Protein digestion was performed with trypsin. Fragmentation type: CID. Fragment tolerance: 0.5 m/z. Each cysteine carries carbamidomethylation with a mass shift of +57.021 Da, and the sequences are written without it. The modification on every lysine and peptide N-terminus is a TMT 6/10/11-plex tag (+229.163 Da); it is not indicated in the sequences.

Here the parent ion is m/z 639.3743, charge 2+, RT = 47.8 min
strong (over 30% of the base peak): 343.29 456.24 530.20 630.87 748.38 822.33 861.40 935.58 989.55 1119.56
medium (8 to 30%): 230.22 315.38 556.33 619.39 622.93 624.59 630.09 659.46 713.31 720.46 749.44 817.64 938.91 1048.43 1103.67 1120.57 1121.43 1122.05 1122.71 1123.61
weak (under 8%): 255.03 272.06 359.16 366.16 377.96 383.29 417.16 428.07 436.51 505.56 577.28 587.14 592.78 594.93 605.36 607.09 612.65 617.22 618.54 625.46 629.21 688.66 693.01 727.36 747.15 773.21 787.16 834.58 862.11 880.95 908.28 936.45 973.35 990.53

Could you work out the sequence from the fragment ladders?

In neutral form, the 2+ precursor at m/z 639.3743 has a mass of 1276.734 Da.

Reading from the C-terminal end, the y series starts at water plus a proton (19.018):
y? 417.16: +398.14 = a gap of unknown composition
y? 530.20: +113.04 = L/I
y? 659.46: +129.26 = E
y? 822.33: +162.87 = Y
y? 935.58: +113.25 = L/I
Remainder from the last y ion to MH+: 342.16 = L/I with the terminal +229.16

Series: b; read from: N-terminus; start: a proton (1.007):
b1 343.29: +342.28 = L/I with the terminal +229.16
b2 456.24: +112.95 = L/I
b3 619.39: +163.15 = Y
b4 748.38: +128.99 = E
b5 861.40: +113.02 = L/I
b6 989.55: +128.15 = Q
b7 1103.67: +114.12 = N
Mass difference, last b ion to MH+ minus H2O: 156.06 = R

The assignment is LLYEIQNR, and calculation gives its mass as 1276.734 Da. Note that the steps do not separate L from I.

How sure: 0.99
Assigned peaks: 417.16 y3, 530.20 y4, 659.46 y5, 822.33 y6, 935.58 y7, 343.29 b1, 456.24 b2, 619.39 b3, 748.38 b4, 861.40 b5, 989.55 b6, 1103.67 b7, 272.06 y2-NH3, 315.38 a1, 720.46 a4, 630.09 parent-H2O^2, 749.44 b4 13C, 936.45 y7 13C, 990.53 b6 13C